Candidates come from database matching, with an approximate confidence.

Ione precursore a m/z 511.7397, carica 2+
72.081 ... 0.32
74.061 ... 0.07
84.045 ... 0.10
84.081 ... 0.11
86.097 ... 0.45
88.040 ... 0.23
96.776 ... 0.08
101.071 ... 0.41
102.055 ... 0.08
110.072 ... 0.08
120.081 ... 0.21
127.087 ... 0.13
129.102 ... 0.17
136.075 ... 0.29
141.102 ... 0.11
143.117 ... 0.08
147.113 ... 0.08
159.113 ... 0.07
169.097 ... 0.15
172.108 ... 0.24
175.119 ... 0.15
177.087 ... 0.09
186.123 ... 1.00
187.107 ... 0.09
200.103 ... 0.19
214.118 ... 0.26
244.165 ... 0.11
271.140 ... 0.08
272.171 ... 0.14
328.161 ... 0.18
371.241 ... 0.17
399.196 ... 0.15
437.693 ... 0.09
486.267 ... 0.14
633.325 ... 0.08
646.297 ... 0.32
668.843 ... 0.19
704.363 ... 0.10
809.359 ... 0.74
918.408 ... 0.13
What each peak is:
* 175.12 = y1 +R
* 272.17 = y2 +P
* 371.24 = y3 +V
* 486.27 = y4 +D
* 646.30 = y5 +C(+57.02)
* 809.36 = y6 +Y
* 214.12 = b2 +NV
* 186.12 = a2
* 72.08 = imm V
* 88.04 = imm D
* 136.08 = imm Y
Peptide matches:
* NVYC(+57.02)DVPR | 99%
Modifications: carbamidomethylation on C4
Intensity explained: 48%
Bond coverage: 6 of 7

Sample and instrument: Conditions of this sample: organism: Synechococcus; treatment: cyanophage infection. The proteins were cleaved with trypsin. Recorded with HCD fragmentation (instrument: Q Exactive).